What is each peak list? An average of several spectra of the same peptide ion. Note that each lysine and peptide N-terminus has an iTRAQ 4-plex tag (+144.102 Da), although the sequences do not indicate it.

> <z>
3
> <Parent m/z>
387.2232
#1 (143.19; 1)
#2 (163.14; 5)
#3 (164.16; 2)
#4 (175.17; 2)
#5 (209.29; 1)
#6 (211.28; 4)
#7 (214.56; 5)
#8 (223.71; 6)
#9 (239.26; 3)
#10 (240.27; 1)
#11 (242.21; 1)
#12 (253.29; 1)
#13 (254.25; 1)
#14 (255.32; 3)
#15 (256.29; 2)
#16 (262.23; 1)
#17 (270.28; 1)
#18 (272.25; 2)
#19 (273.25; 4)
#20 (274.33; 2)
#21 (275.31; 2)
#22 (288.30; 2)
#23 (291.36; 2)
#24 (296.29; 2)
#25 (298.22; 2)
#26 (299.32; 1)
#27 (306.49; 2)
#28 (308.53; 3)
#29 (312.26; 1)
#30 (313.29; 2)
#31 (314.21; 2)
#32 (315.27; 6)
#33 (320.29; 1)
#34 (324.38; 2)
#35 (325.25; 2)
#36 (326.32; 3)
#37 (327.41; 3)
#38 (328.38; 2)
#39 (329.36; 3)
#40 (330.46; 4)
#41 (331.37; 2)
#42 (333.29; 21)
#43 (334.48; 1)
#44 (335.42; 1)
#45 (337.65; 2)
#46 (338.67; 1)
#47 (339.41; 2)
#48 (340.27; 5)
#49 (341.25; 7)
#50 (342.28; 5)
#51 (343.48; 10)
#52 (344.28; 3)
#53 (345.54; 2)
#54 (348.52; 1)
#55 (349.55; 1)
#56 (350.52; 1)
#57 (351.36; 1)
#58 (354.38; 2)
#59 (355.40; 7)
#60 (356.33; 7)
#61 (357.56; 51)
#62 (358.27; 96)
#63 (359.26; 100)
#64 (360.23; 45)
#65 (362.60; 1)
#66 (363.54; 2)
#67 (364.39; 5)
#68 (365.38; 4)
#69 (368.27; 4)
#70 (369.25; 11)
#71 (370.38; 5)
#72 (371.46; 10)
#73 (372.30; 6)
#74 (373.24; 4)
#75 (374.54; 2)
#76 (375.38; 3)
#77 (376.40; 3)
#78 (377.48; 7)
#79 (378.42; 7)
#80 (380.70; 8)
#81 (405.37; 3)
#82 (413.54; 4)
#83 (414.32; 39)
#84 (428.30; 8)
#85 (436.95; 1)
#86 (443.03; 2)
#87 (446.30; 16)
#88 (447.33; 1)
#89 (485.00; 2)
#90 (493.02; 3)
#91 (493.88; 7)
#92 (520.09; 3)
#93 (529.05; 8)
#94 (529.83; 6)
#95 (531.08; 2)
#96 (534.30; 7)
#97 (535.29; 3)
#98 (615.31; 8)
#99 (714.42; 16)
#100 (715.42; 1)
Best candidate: NLAGDVIGTR
Chance of being right: 0.99
Formula: C46[13C]3H86N15[15N]O16
Theoretical neutral mass: 1158.6479 Da
Source protein: Chlorophyll a-b binding protein CP29.1, chloroplastic (LHCB4.1, Q07473)
Location: 104-113
Protein's organism: Arabidopsis thaliana
Identified fragments:
y3	333.29
b6++	357.56
y7++	359.26
b7++	414.32
y4-H2O	428.30
y4	446.30
y4 iso1	447.33
b5	615.31
b6	714.42
b6 iso1	715.42

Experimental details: The sample was prepared from Arabidopsis thaliana. Fragmentation by CID. Fragment masses are of low resolution, good to about 0.5 m/z.